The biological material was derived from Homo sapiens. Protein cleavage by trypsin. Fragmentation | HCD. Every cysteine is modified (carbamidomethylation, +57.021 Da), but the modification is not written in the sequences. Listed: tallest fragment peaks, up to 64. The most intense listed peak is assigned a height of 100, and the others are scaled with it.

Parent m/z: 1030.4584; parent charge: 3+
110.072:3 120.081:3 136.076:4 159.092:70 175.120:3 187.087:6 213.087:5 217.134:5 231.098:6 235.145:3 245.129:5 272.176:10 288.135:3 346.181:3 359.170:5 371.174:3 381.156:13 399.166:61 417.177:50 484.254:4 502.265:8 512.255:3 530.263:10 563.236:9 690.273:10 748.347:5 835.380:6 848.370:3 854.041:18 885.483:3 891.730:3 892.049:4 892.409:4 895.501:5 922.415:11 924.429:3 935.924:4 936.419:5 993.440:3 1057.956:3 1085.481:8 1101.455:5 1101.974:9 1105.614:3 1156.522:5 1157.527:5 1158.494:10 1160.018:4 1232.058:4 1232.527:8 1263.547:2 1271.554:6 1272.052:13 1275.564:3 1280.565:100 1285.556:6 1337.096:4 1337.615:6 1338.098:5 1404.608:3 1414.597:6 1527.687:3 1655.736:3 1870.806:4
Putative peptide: ETWIPFNSEDSQQLEEAYSSGKGCNGR
P(correct): 0.99
PTMs: only the fixed ones | Explained intensity: 80% | Protein match: Triacylglycerol hydrolase DDHD2 (DDHD2, O94830) | Protein positions: 54-80 | Precursor neutral mass: 3088.353 Da | Order not shown by the fragments: E1-T2, P5-F6, G21-K22, G23-C24, N25-G26
Annotation:
110.072 3 ?
120.081 3 imm. F
136.076 4 imm. Y
159.092 70 imm. W
175.120 3 y1
187.087 6 ?
213.087 5 b2-H2O
217.134 5 int. PF-CO
231.098 6 b2
235.145 3 ?
245.129 5 int. PF
272.176 10 ?
288.135 3 int. TW
346.181 3 y3
359.170 5 int. PFN
371.174 3 ?
381.156 13 ?
399.166 61 b3-H2O
417.177 50 b3
484.254 4 ?
502.265 8 a4
512.255 3 b4-H2O
530.263 10 b4
563.236 9 y5
690.273 10 int. PFNSED
748.347 5 y7
835.380 6 y8
848.370 3 ?
854.041 18 ?
885.483 3 ?
891.730 3 y24+++
892.049 4 ?
892.409 4 y16++
895.501 5 ?
922.415 11 y9
924.429 3 ?
935.924 4 y17++
936.419 5 y17++ 13C
993.440 3 y18++
1057.956 3 y19++
1085.481 8 y10
1101.455 5 y20++
1101.974 9 ?
1105.614 3 ?
1156.522 5 y11
1157.527 5 y11 13C
1158.494 10 y21++
1160.018 4 ?
1232.058 4 ?
1232.527 8 ?
1263.547 2 ?
1271.554 6 y23-H2O++
1272.052 13 y23-NH3++
1275.564 3 ?
1280.565 100 y23++
1285.556 6 y12
1337.096 4 y24++
1337.615 6 ?
1338.098 5 ?
1404.608 3 ?
1414.597 6 y13
1527.687 3 y14
1655.736 3 y15
1870.806 4 y17